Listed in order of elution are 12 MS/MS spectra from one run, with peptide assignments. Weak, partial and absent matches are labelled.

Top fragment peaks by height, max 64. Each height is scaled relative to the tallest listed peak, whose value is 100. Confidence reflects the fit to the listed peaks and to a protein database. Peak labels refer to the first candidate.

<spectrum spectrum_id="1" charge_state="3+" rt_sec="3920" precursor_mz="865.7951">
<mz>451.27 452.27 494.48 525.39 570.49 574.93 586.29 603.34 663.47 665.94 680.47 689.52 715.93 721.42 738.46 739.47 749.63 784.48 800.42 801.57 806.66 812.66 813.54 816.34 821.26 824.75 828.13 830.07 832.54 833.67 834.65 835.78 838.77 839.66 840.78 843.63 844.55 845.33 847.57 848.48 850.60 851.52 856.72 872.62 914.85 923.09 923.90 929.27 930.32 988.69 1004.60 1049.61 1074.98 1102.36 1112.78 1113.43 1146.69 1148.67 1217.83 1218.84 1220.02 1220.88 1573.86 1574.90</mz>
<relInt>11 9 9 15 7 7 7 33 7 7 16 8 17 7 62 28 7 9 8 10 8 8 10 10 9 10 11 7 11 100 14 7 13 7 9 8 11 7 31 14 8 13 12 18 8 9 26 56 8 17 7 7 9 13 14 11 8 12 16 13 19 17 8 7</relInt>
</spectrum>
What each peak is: 570.49 is y6, 574.93 is b8++, 689.52 is b10++, 738.46 is y8, 739.47 is y8 isotope, 832.54 is b5-H2O, 833.67 is y9-H2O, 834.65 is y9-H2O isotope, 850.60 is b5, 851.52 is y9, 872.62 is b14++, 929.27 is b15++, 988.69 is y10, 1049.61 is b7, 1102.36 is y22++, 1146.69 is y12, 1148.67 is b8, 1217.83 is y13, 1218.84 is y13 isotope
Proposed sequence: (tmtpro)-SPTMEQAVQTASAHLPAPAAVGR isolated at M+1
Match confidence: confident
Modifications: a TMTpro tag on the N-terminus; Calculated mass: 2593.3607 Da; Precursor neutral mass: 2594.363 Da (M+1 peak)

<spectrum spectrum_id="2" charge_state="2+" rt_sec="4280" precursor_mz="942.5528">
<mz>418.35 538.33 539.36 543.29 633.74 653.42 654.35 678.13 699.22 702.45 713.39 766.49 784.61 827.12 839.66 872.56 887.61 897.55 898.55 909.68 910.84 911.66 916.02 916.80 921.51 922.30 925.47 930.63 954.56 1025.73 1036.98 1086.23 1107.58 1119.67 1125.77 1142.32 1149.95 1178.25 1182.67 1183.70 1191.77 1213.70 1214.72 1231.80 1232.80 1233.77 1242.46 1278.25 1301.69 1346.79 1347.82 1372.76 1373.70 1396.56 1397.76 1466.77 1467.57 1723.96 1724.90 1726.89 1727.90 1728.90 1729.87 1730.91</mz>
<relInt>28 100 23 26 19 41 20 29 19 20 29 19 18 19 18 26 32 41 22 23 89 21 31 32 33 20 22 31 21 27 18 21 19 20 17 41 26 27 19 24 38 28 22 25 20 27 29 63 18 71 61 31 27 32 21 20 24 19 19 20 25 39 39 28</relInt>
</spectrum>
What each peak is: 418.35 is b1, 538.33 is y2, 539.36 is y2 isotope, 653.42 is y3, 654.35 is y3 isotope, 702.45 is b4, 766.49 is y4, 930.63 is b6, 954.56 is y6, 1182.67 is y8, 1213.70 is b9-H2O, 1231.80 is b9, 1232.80 is b9 isotope, 1346.79 is b10, 1347.82 is b10 isotope, 1466.77 is y11
Proposed sequence: (tmtpro)-LQGVLDSTLN(deam)SK(tmtpro)
Match confidence: confident
Modifications: a TMTpro tag on the N-terminus, deamidation on N10 and a TMTpro tag on K12; Calculated mass: 1883.0861 Da; Precursor error: +2.6 ppm; Precursor neutral mass: 1883.091 Da

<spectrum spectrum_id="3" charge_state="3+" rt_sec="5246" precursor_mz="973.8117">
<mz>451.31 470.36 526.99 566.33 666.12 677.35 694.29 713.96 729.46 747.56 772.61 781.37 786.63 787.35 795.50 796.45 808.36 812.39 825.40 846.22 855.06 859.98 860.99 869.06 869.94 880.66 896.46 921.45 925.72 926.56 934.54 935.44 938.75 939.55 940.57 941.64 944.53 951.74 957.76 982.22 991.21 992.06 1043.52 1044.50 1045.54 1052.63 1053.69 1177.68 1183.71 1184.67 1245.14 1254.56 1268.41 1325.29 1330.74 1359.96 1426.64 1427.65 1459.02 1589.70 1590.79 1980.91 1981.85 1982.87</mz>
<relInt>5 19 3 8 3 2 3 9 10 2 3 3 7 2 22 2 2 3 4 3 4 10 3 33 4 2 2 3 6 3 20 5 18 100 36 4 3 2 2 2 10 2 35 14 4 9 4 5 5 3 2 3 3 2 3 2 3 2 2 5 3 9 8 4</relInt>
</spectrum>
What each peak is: 451.31 is y1, 470.36 is y5++, 526.99 is y6++, 566.33 is y2, 666.12 is y8++, 713.96 is b10++, 729.46 is y3, 747.56 is y9++, 795.50 is b11++, 812.39 is b4, 859.98 is b12-H2O++, 869.06 is b12++, 921.45 is y5-H2O, 934.54 is b13++, 938.75 is y13++, 939.55 is y5, 940.57 is y5 isotope, 991.21 is b14++, 1043.52 is b6, 1044.50 is b6 isotope, 1052.63 is y6, 1053.69 is y6 isotope, 1177.68 is b17++, 1183.71 is y7, 1184.67 is y7 isotope, 1254.56 is b8, 1330.74 is y8, 1426.64 is b10, 1427.65 is b10 isotope, 1589.70 is b11, 1590.79 is b11 isotope, 1980.91 is b14, 1981.85 is b14 isotope
Proposed sequence: (tmtpro)-YQTDC(cam)APNN(deam)GYFMIPLYDK(tmtpro)
Match confidence: fairly confident
Modifications: a TMTpro tag on the N-terminus, carbamidomethylation on C5, deamidation on N9 and a TMTpro tag on K19; Calculated mass: 2918.4116 Da; Precursor error: +0.6 ppm; Precursor neutral mass: 2918.413 Da

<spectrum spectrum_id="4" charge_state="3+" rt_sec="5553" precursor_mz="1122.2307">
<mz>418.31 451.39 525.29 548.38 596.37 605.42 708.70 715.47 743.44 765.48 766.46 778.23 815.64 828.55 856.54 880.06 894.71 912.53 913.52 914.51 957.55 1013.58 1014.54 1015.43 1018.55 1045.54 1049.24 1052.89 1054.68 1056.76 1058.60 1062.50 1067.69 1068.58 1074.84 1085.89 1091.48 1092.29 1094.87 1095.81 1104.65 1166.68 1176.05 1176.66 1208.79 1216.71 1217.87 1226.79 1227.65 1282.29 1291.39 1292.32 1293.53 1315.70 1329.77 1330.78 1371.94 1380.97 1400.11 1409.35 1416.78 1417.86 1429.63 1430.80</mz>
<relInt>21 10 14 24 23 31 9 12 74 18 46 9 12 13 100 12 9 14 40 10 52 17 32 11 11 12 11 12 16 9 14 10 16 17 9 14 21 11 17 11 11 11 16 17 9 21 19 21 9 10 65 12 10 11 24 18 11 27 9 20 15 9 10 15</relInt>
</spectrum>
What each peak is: nothing assigned
Proposed sequence: not identified
Precursor neutral mass: 3363.670 Da

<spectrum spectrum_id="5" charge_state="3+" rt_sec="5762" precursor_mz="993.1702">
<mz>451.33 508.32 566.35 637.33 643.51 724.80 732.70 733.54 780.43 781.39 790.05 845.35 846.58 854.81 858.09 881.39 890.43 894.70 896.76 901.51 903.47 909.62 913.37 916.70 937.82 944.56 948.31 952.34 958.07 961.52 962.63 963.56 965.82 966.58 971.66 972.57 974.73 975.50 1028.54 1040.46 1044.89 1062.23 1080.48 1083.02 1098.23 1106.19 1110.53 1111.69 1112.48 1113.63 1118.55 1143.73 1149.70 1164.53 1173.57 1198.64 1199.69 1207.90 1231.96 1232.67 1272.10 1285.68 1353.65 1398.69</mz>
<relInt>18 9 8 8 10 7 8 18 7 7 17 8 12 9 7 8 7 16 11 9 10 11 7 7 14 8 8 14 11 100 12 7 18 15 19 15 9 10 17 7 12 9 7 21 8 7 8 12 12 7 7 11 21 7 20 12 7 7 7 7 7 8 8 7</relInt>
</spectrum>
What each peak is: 451.33 is y1, 508.32 is y2, 637.33 is y3, 643.51 is y9++, 733.54 is b10++ or b4-H2O, 790.05 is b11++, 846.58 is b12++, 909.62 is b14-H2O++ or a5, 913.37 is y5, 975.50 is b15++, 1028.54 is y6, 1106.19 is b17++, 1198.64 is y8, 1199.69 is y8 isotope, 1285.68 is y9, 1398.69 is y10
Proposed sequence: (tmtpro)-LADFWGNNNEILSGLDM(ox)EEGK(tmtpro) isolated at M+1
Match confidence: fairly confident
Modifications: a TMTpro tag on the N-terminus, oxidation on M17 and a TMTpro tag on K21; Calculated mass: 2975.4832 Da; Precursor neutral mass: 2976.489 Da (M+1 peak)

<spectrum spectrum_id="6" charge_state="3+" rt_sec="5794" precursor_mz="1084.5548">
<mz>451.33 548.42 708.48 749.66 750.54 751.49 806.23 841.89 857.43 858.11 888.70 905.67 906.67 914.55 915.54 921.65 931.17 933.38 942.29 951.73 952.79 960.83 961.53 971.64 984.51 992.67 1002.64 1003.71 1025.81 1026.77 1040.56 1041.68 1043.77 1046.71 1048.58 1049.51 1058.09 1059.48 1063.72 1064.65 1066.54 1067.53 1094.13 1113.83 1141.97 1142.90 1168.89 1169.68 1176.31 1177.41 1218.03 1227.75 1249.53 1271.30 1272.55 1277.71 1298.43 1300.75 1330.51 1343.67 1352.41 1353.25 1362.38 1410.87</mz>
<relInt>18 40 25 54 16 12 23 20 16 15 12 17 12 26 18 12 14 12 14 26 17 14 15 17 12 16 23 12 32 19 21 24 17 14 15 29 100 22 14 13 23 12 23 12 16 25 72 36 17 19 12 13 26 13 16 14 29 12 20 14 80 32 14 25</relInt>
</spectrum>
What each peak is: 451.33 is y1, 548.42 is y2, 708.48 is y3, 857.43 is b13++, 931.17 is b14++, 951.73 is y5, 952.79 is y5 isotope, 1046.71 is y6-H2O, 1094.13 is b17++, 1272.55 is b20++, 1277.71 is y8, 1352.41 is b21++
Proposed sequence: (tmtpro)-QEGIATSDNFM(ox)QAFLNVLDQC(cam)PK(tmtpro) isolated at M+1
Match confidence: fairly confident
Modifications: a TMTpro tag on the N-terminus, oxidation on M11, carbamidomethylation on C21 and a TMTpro tag on K23; Calculated mass: 3249.6295 Da; Precursor neutral mass: 3250.643 Da (M+1 peak)

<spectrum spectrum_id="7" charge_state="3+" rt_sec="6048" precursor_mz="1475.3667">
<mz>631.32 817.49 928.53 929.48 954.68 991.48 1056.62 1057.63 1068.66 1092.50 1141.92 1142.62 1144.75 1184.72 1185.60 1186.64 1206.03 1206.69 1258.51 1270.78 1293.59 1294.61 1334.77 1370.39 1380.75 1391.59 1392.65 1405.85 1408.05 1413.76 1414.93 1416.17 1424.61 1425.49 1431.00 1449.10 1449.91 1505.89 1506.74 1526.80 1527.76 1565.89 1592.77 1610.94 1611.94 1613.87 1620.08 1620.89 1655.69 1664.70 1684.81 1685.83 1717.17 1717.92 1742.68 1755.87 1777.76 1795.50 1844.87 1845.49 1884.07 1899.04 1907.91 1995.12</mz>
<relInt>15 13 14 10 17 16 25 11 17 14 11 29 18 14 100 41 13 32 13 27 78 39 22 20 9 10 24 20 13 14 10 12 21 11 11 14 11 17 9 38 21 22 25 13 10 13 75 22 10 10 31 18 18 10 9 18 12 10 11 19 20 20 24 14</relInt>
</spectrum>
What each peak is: 631.32 is y6, 817.49 is y8, 928.53 is b5, 929.48 is b5 isotope, 954.68 is y19++, 991.48 is y10, 1056.62 is b6, 1057.63 is b6 isotope, 1068.66 is y22++, 1092.50 is y11, 1141.92 is y23++, 1144.75 is b17++, 1185.60 is b7, 1186.64 is b7 isotope, 1206.03 is y24++, 1258.51 is b20++, 1270.78 is y25++, 1293.59 is y13, 1294.61 is y13 isotope, 1334.77 is y26++, 1370.39 is y27++, 1380.75 is b22++, 1392.65 is y14, 1405.85 is y28++, 1413.76 is b9, 1414.93 is b9 isotope, 1416.17 is b23++, 1449.10 is y29++, 1505.89 is y30++, 1526.80 is b10, 1527.76 is b10 isotope, 1565.89 is b26++, 1592.77 is y16, 1610.94 is y32-H2O++, 1613.87 is b11, 1620.08 is y32++, 1684.81 is b12, 1685.83 is b12 isotope, 1717.17 is b29++, 1755.87 is b13, 1884.07 is b14, 1907.91 is y19
Proposed sequence: (tmtpro)-MYTDIQEPMLSAAQEQFGGNPFASLVSNTSSGEGSQPSR isolated at M+1
Match confidence: confident
Modifications: a TMTpro tag on the N-terminus; Calculated mass: 4422.0705 Da; Precursor neutral mass: 4423.078 Da (M+1 peak)

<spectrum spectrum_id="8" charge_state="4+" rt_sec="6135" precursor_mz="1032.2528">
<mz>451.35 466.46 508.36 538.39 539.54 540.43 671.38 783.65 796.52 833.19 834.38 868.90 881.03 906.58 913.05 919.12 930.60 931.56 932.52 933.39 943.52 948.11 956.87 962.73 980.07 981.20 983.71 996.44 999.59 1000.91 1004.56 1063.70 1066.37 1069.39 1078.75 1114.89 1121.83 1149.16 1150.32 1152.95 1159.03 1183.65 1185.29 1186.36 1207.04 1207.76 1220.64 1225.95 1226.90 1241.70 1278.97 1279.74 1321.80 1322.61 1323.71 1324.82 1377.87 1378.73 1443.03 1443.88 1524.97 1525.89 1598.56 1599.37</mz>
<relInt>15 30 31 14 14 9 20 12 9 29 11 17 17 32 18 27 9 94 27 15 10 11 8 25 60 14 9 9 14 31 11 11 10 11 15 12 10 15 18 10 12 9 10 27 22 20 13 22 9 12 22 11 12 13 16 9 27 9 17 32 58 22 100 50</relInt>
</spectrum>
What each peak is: 451.35 is y1, 466.46 is y5++, 508.36 is y2, 671.38 is y3, 783.65 is b11++, 833.19 is b12++, 906.58 is b13++, 931.56 is y5, 932.52 is y5 isotope, 980.07 is b14++, 1000.91 is y14++, 1078.75 is y6, 1121.83 is b17++, 1150.32 is b18++, 1207.04 is b19++, 1241.70 is y7, 1377.87 is b22++, 1524.97 is b24++, 1598.56 is b25++
Proposed sequence: (tmtpro)-RDEDAENLGNFVM(ox)FPAN(deam)GNIDLMYFPYYGK(tmtpro)
Match confidence: leaning
Competing matches: (tmtpro)-RDEDAENLGNFVM(ox)FPANGN(deam)IDLMYFPYYGK(tmtpro), doubtful
The doubt is over which residue is modified.
Precursor neutral mass: 4124.982 Da

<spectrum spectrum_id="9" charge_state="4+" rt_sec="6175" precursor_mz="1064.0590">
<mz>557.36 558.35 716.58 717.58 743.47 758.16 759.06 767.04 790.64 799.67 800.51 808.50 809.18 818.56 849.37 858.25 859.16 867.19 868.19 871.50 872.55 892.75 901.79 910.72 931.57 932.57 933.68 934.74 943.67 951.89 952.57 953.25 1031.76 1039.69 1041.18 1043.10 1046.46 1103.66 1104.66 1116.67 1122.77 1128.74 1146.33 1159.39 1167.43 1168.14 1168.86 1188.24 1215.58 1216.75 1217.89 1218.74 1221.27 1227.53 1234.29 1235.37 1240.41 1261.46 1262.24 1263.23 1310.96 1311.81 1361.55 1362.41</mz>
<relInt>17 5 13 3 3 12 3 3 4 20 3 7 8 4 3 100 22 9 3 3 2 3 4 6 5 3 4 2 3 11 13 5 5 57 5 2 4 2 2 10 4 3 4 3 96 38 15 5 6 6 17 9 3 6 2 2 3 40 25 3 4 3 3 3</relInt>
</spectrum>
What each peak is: 557.36 is y5, 558.35 is y5 isotope, 716.58 is b11++, 743.47 is y7, 818.56 is b5, 858.25 is y15++, 867.19 is b14++, 871.50 is y8, 931.57 is b6, 932.57 is b6 isotope, 952.57 is y9-H2O, 1103.66 is b8, 1167.43 is y21++, 1217.89 is y22++, 1261.46 is y23++
Proposed sequence: (tmtpro)-EALSIIGDINTTTVSTPMPPPVDDSWLQVQSVPAGR(cit)R
Match confidence: doubtful
Precursor neutral mass: 4252.207 Da

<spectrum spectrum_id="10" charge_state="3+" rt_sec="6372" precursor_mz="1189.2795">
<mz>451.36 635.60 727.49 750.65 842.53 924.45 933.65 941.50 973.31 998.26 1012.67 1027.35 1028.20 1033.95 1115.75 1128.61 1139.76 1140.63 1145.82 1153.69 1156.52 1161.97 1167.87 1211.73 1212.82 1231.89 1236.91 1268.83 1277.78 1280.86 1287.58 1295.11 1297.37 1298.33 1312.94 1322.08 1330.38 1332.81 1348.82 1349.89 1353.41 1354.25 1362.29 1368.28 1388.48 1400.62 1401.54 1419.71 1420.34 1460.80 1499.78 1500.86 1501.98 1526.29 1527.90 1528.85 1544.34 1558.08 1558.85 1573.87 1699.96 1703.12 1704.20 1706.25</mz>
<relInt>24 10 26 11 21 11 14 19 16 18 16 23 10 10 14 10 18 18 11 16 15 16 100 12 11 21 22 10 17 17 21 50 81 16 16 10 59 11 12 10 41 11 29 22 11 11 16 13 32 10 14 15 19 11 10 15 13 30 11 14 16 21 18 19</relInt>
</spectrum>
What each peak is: 451.36 is y1, 727.49 is y3, 842.53 is y4, 924.45 is y14-H2O++ or y5-NH3, 933.65 is y14++, 941.50 is y5, 998.26 is y15++, 1012.67 is y6, 1139.76 is y18++, 1140.63 is y7, 1211.73 is y8, 1287.58 is b8, 1312.94 is b21++, 1348.82 is y9, 1349.89 is y9 isotope, 1353.41 is b22-H2O++, 1362.29 is b22++, 1400.62 is b9, 1419.71 is b23++, 1460.80 is y10-NH3, 1499.78 is b10, 1558.08 is b25++, 1699.96 is b12
Proposed sequence: (tmtpro)-DVQNTFYDIVAELGAM(ox)EHAQAVDYIK(tmtpro) isolated at M+1
Match confidence: confident
Modifications: a TMTpro tag on the N-terminus, oxidation on M16 and a TMTpro tag on K26; Calculated mass: 3563.8103 Da; Precursor neutral mass: 3564.817 Da (M+1 peak)

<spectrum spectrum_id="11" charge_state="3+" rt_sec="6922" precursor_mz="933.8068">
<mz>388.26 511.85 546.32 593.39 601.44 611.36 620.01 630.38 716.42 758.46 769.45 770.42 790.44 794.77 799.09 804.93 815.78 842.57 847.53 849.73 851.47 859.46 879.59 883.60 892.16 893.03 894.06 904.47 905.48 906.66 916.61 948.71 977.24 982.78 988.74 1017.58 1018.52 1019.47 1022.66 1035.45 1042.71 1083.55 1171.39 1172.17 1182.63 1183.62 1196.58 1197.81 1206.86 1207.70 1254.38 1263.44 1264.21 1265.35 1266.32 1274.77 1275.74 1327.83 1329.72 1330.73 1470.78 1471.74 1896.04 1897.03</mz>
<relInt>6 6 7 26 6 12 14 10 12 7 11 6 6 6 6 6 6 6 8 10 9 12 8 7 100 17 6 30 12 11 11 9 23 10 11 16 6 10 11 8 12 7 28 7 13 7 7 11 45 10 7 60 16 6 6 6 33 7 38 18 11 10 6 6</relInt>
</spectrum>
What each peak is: 388.26 is y3, 511.85 is b6++, 630.38 is b3, 716.42 is y6, 769.45 is b10-H2O++, 842.57 is b5-NH3, 847.53 is y7, 859.46 is b5, 892.16 is b12++, 904.47 is y8, 905.48 is y8 isotope, 948.71 is b13++, 977.24 is b14++, 1017.58 is y9, 1018.52 is y9 isotope, 1022.66 is b6, 1042.71 is b15++, 1171.39 is b17++, 1182.63 is b7, 1183.62 is b7 isotope, 1197.81 is b18-H2O++, 1206.86 is b18++, 1254.38 is b19-H2O++, 1263.44 is b19++, 1329.72 is b8, 1330.73 is b8 isotope, 1470.78 is y13, 1471.74 is y13 isotope, 1896.04 is b13, 1897.03 is b13 isotope
Proposed sequence: (tmtpro)-VLLDNYC(cam)FPENLLGMQEAIQQ
Match confidence: confident
Modifications: a TMTpro tag on the N-terminus and carbamidomethylation on C7; Calculated mass: 2798.3944 Da; Precursor error: +1.5 ppm; Precursor neutral mass: 2798.399 Da

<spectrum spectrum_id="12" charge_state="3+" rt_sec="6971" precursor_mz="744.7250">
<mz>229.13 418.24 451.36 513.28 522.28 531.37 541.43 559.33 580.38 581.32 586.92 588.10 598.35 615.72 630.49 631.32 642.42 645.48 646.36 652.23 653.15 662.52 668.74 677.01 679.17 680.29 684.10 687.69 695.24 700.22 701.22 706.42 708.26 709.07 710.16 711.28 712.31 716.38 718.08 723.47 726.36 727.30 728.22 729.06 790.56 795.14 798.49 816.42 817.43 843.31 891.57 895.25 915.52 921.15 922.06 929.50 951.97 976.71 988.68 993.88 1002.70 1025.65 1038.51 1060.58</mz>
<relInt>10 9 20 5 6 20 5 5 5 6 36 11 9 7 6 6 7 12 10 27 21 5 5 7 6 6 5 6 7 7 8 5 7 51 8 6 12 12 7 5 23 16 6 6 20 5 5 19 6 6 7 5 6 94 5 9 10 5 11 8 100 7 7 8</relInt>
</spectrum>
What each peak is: 229.13 is y2, 418.24 is b1, 531.37 is b2, 586.92 is b8++, 652.23 is b9++, 709.07 is b10++, 790.56 is b11++, 816.42 is y6, 817.43 is y6 isotope, 915.52 is b6, 921.15 is b13++, 929.50 is y7, 1002.70 is b14++, 1025.65 is b7-H2O, 1060.58 is y8
Proposed sequence: (tmtpro)-ILPGTEQEMLYNFYPL
Match confidence: fairly confident
Modifications: a TMTpro tag on the N-terminus; Calculated mass: 2231.1509 Da; Precursor error: +1.0 ppm; Precursor neutral mass: 2231.153 Da

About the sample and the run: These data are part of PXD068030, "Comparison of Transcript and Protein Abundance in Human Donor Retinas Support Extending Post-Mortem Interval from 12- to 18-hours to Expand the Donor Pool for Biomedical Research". Species of origin: Homo sapiens. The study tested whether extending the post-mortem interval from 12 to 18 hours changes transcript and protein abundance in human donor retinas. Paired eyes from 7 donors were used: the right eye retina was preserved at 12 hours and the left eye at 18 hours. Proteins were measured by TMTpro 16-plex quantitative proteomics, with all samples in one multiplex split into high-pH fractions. Sample conditions: material: retina (macular punch inferior to fovea); mixed in multiplex: post-mortem interval 12 h and 18 h, 7 donors; fraction: high pH fraction 29% acetonitrile. Proteins were cut into peptides with trypsin. Fragmentation by CID; spectra measured on Orbitrap Eclipse. Fragment masses are of low resolution, good to about 0.5 m/z.